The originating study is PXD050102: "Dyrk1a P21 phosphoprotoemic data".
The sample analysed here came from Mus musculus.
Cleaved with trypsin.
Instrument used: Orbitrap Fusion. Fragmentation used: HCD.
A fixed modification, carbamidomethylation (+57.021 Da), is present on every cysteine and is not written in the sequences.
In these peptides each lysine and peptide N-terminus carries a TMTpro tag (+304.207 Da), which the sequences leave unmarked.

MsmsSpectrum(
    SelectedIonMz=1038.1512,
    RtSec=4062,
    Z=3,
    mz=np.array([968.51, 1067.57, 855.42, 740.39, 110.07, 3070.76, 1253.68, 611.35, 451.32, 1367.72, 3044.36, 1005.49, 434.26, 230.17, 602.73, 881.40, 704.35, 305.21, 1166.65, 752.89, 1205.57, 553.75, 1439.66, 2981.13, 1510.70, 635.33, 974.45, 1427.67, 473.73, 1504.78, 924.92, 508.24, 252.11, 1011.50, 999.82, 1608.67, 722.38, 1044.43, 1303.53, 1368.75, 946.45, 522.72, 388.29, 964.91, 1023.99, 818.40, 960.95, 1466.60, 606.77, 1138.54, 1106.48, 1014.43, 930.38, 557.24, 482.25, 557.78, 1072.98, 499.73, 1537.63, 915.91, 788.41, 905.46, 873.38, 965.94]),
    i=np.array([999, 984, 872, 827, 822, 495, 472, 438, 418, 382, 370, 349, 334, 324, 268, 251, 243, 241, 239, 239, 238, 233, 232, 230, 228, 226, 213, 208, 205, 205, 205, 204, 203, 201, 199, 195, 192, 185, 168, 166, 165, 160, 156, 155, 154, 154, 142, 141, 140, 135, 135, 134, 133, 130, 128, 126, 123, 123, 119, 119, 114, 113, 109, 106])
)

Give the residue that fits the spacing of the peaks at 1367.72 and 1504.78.
The step is 137.06; histidine (H) has residue mass 137.06 and matches it.

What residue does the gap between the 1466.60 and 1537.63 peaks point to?
Subtraction gives 71.03, which matches the residue mass of alanine (A) (71.04).

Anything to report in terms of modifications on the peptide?
Yes, list phosphorylation on S4.

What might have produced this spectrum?
ESNS(ph)NQCVYAAHNSVVIDECK, 0.95

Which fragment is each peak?
ion	m/z
H immonium	110.07
int. HN	252.11
tag ion	305.21
b1	434.26
y1	451.32
y2	611.35
b3	635.33
b4-H3PO4	704.35
y3-H2O	722.38
y3	740.39
y10^2	752.89
y11^2	788.41
b5-H3PO4	818.40
y4	855.42
b12^2	873.38
b13-H3PO4^2	881.40
y13^2	905.46
b14-H3PO4^2	924.92
b13^2	930.38
b6-H3PO4	946.45
b14-H2O^2	964.91
y5	968.51
b15-H3PO4^2	974.45
precursor-H3PO4^3	1005.49
b15-H2O^2	1014.43
b16-H3PO4^2	1023.99
b6	1044.43
y6	1067.57
b16^2	1072.98
b7-H3PO4	1106.48
y7	1166.65
y8	1253.68
b8	1303.53
y9	1367.72
b10-H3PO4	1439.66
b9	1466.60
y10	1504.78
b11-H3PO4	1510.70
b10	1537.63
b11	1608.67